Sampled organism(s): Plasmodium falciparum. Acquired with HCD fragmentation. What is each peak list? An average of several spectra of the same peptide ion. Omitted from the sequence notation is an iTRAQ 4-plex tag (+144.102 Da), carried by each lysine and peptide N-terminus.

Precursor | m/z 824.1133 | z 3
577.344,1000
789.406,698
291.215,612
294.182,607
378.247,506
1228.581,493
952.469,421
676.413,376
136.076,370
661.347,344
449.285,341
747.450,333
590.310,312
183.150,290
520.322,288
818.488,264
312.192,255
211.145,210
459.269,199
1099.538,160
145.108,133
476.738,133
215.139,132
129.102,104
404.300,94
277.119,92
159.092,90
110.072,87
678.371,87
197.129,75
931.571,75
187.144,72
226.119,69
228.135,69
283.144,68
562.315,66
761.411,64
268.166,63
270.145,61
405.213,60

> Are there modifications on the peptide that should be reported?
None.

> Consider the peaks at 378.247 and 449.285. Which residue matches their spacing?
Here the gap is 71.038, a match for alanine (A) with its residue mass of 71.037.

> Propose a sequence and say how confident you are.
#1 VSQMAQYFEPLTLAAVGAASK (99%)

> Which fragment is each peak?
136.076 imm(Y), 145.108 cleaved tag, 183.150 int PL-CO, 187.144 int LT-CO, 197.129 int LT-H2O, 211.145 int PL, 215.139 int LT, 228.135 int AVG, 277.119 int FE, 291.215 y1, 294.182 int PLT-H2O, 312.192 int PLT, 378.247 y2, 449.285 y3, 459.269 b3, 520.322 y4, 562.315 a4, 577.344 y5, 590.310 b4, 661.347 b5, 676.413 y6, 747.450 y7, 761.411 a6, 789.406 b6, 818.488 y8, 931.571 y9, 952.469 b7, 1099.538 b8, 1228.581 b9

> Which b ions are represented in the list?
b3, b4, b5, b6, b7, b8 and b9.

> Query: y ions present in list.
y1, y2, y3, y4, y5, y6, y7, y8 and y9.

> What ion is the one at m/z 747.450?
Identity of m/z 747.450: y7 - the last 7 residues (AVGAASK), charge 1+.